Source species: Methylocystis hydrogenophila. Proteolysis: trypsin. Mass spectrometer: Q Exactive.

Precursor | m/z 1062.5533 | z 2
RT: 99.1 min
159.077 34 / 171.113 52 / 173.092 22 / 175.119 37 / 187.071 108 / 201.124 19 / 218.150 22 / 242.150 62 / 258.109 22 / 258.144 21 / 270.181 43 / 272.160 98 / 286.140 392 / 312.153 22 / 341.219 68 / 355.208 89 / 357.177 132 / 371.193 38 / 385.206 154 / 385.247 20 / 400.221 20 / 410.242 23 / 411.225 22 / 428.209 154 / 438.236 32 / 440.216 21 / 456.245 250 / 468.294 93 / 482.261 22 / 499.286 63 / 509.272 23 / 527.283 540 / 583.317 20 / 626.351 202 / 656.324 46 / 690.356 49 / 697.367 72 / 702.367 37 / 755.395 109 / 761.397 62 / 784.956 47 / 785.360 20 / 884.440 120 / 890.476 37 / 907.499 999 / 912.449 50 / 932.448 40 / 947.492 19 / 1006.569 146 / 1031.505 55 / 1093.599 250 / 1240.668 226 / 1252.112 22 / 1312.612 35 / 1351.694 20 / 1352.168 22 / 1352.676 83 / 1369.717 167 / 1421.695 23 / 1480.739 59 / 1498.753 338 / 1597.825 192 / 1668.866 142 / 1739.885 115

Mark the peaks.
218.150 = y2, 355.208 = y3, 468.294 = y4, 583.317 = y5, 697.367 = y6, 907.499 = y8, 1006.569 = y9, 1093.599 = y10, 1240.668 = y11, 1369.717 = y12, 1498.753 = y13, 1597.825 = y14, 1668.866 = y15, 1739.885 = y16, 187.071 = b2, 286.140 = b3, 385.206 = b4, 456.245 = b5, 527.283 = b6, 626.351 = b7, 755.395 = b8, 884.440 = b9, 1031.505 = b10, 201.124 = y2-NH3, 890.476 = y8-NH3, 1351.694 = y12-H2O, 1352.676 = y12-NH3, 1480.739 = y13-H2O, 438.236 = b5-H2O, 509.272 = b6-H2O, 159.077 = a2, 258.144 = a3, 499.286 = a6, 171.113 = internal-AV, 242.150 = internal-VAA, 270.181 = internal-AVV, 341.219 = internal-AVVA, 371.193 = internal-AAVE, 440.216 = internal-PIND, 690.356 = internal-PINDLH

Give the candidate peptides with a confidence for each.
* DAVVAAVEEFSVPINDLHAK [firm, 99%]

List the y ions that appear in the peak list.
y2, y3, y4, y5, y6, y8, y9, y10, y11, y12, y13, y14, y15 and y16.